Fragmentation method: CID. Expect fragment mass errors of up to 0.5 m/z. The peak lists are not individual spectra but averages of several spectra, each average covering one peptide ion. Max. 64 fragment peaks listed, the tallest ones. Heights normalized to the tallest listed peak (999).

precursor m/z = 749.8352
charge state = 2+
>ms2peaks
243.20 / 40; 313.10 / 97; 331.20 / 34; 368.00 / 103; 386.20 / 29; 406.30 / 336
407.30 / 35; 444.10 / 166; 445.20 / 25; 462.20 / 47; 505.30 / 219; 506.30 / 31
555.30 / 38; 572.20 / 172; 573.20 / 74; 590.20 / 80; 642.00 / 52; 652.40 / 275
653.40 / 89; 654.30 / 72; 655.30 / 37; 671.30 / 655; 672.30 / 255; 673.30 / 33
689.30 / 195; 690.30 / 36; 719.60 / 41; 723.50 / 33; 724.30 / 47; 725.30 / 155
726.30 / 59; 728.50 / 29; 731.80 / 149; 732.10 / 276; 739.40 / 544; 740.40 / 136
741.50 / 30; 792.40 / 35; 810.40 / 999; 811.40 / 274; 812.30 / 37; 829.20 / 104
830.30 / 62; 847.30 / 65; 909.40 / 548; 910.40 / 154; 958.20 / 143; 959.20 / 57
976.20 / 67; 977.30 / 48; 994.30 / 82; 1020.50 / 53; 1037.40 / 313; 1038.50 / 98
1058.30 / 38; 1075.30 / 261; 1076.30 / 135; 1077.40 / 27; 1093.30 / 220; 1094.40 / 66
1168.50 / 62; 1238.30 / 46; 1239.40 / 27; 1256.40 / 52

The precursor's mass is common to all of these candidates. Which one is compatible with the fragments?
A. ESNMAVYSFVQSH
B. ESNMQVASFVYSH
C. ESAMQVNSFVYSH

ESNMQVASFVYSH, labeled B.

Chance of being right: 99%
Annotation: 243.20 (y2); 313.10 (b3-18); 331.20 (b3); 406.30 (y3); 407.30 (y3 13C); 444.10 (b4-18); 462.20 (b4); 505.30 (y4); 506.30 (y4 13C); 572.20 (b5-18); 590.20 (b5); 642.00 (y11^2); 652.40 (y5); 653.40 (y5 13C); 671.30 (b6-18); 689.30 (b6); 690.30 (b6 13C); 739.40 (y6); 740.40 (y6 13C); 792.40 (y7-18); 810.40 (y7); 811.40 (y7 13C); 829.20 (b8-18); 847.30 (b8); 909.40 (y8); 910.40 (y8 13C); 994.30 (b9); 1020.50 (y9-17); 1037.40 (y9); 1038.50 (y9 13C); 1093.30 (b10); 1094.40 (b10 13C); 1168.50 (y10); 1256.40 (b11)